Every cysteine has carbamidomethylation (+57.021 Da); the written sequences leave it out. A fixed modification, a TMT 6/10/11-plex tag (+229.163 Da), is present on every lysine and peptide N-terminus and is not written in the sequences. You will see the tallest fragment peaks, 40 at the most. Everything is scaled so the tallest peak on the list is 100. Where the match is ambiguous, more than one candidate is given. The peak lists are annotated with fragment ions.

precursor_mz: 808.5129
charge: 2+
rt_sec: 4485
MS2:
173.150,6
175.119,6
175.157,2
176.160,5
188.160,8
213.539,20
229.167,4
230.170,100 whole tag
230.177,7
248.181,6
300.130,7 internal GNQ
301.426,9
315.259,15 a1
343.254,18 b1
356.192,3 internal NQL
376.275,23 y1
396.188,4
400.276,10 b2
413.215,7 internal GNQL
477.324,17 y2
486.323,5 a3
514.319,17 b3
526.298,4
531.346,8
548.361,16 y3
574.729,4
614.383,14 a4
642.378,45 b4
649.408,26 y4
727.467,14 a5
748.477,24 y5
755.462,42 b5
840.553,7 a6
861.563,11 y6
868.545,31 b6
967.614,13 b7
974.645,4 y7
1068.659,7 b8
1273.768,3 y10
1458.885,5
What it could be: {"LGNQLIVTATK": 0.99}
Elemental formula: C67[13C]8H132N16[15N]2O20 | Calculated monoisotopic mass: 1615.0074 Da | Mass error: +2.4 ppm | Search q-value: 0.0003 | Source protein: Family with sequence similarity 171, member A1 (Fam171a1, A2ATK9) | Residues: 82-92 | Protein's organism: Mus musculus | Measured neutral mass: 1615.011 Da | Order not shown by the fragments: none

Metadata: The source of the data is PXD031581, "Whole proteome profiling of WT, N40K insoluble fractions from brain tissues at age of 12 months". Source organism: Mus musculus. The sample: run type: fraction series; material: hippocampus; time: 12 months of age; extract: RIPA-insoluble fraction (8 M urea, 2% SDS); tmt mix: wild type and N40K transgenic; fraction: 29. The proteins underwent trypsin digestion. Mass spectrometer Q Exactive HF, fragmentation HCD.